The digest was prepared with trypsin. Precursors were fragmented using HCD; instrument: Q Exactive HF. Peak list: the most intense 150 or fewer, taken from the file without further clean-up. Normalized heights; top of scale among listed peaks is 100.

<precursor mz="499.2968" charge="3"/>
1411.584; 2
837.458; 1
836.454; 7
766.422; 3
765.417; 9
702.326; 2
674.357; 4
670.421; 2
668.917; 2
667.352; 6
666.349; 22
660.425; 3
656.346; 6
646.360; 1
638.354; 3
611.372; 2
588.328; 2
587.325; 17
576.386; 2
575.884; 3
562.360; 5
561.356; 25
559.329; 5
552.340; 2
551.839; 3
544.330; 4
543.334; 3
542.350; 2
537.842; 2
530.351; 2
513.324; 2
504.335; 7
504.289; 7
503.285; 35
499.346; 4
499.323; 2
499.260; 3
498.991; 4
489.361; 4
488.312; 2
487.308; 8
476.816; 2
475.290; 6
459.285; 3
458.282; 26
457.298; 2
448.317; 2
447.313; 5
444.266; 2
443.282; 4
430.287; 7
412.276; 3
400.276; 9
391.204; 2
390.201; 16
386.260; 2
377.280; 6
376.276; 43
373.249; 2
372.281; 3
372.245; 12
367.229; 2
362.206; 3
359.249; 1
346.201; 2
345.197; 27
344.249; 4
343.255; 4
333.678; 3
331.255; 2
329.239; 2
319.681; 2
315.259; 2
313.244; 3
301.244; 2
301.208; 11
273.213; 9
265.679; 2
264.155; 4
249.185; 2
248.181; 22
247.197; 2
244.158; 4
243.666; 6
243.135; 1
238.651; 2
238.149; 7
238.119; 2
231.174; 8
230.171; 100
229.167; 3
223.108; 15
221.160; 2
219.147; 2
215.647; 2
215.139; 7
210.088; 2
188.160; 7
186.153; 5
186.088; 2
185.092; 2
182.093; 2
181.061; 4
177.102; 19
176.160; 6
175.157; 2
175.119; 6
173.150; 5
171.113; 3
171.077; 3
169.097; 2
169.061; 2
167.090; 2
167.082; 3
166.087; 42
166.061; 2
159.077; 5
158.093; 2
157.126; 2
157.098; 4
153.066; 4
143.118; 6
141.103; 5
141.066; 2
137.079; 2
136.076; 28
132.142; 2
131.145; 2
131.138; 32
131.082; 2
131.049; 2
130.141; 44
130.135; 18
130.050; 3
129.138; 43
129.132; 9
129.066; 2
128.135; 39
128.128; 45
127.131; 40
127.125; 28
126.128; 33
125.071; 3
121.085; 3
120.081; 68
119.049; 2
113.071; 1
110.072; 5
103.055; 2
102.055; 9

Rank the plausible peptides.
(tmt)-C(cam)IYVAVGQK(tmt), probability 0.99

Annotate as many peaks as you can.
126.128 reporter ion
127.125 reporter ion
127.131 reporter ion
128.128 reporter ion
128.135 reporter ion
129.132 reporter ion
129.138 reporter ion
130.135 reporter ion
130.141 reporter ion
131.138 reporter ion
131.145 reporter ion
132.142 reporter ion isotope
136.076 imm(Y)
137.079 imm(Y) isotope
230.171 cleaved tag
231.174 cleaved tag isotope
244.158 y2-NH3++
359.249 y1-NH3
362.206 a1
376.276 y1
377.280 y1 isotope
390.201 b1
391.204 b1 isotope
475.290 a2
487.308 y2-NH3
488.312 y2-NH3 isotope
503.285 b2
504.289 b2 isotope
504.335 y2
544.330 y3-NH3
561.356 y3
562.360 y3 isotope
638.354 a3
660.425 y4
666.349 b3
667.352 b3 isotope
765.417 b4
766.422 b4 isotope
836.454 b5
837.458 b5 isotope

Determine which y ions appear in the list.
y1, y2, y3 and y4.